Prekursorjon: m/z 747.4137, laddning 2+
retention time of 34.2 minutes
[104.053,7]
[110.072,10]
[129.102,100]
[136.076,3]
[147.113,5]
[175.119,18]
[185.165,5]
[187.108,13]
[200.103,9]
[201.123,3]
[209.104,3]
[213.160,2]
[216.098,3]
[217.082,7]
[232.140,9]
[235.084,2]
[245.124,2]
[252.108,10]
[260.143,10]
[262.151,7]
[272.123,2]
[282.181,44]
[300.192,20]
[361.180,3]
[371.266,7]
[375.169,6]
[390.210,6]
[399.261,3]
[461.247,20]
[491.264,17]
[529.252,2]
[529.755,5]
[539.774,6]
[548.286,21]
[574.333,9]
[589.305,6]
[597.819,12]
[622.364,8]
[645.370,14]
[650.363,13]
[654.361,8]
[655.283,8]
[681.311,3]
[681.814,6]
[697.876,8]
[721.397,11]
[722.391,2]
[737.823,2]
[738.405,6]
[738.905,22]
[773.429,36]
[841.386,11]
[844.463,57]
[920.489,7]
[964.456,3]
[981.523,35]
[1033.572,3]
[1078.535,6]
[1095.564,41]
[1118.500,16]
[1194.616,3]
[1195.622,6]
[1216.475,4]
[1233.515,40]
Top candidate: VSLVNHAQAIAQSR (confidence 0.99)
Modified residues: none; Formula: C63H108N22O20; Monoisotopic mass: 1492.8110 Da; Share of listed intensity explained: 66%; Order not fixed by the main ion series: none
Peak annotations:
| m/z | ion |
|---|---|
| 110.072 | imm. H |
| 175.119 | y1 |
| 185.165 | int(LV-CO) |
| 187.108 | b2 |
| 200.103 | int(AQ) |
| 201.123 | int(SL) |
| 209.104 | int(HA) |
| 213.160 | int(LV) |
| 216.098 | int(QS) |
| 245.124 | y2-NH3 |
| 252.108 | int(NH) |
| 262.151 | y2 |
| 282.181 | b3-H2O |
| 300.192 | b3 |
| 371.266 | a4 |
| 390.210 | y3 |
| 399.261 | b4 |
| 461.247 | y4 |
| 491.264 | y9++ |
| 539.774 | y10-NH3++ |
| 548.286 | y10++ |
| 574.333 | y5 |
| 589.305 | y11-NH3++ |
| 597.819 | y11++ |
| 622.364 | a6 |
| 645.370 | y6 |
| 650.363 | b6 |
| 654.361 | y12++ |
| 697.876 | y13++ |
| 721.397 | b7 |
| 738.405 | p-H2O++ |
| 738.905 | p-NH3++ |
| 773.429 | y7 |
| 844.463 | y8 |
| 920.489 | b9 |
| 981.523 | y9 |
| 1033.572 | b10 |
| 1078.535 | y10-NH3 |
| 1095.564 | y10 |
Likely co-fragmented peptide: MKDGGYSVYMEGR, charge 2, m/z 746.83; its peaks: y2 232.140, b2 260.143, y3 361.180, b3 375.169, y5 655.283, y7 841.386, y10 1118.500, y11 1233.515

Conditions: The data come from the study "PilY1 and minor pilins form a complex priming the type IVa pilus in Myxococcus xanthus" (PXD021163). Origin (species): Myxococcus xanthus DK 1622. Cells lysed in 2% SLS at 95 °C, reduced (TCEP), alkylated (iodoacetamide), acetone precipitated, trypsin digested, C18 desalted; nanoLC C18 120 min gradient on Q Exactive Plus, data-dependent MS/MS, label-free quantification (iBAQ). Sample details: strain: DK1622 derivative. The sample was digested using trypsin.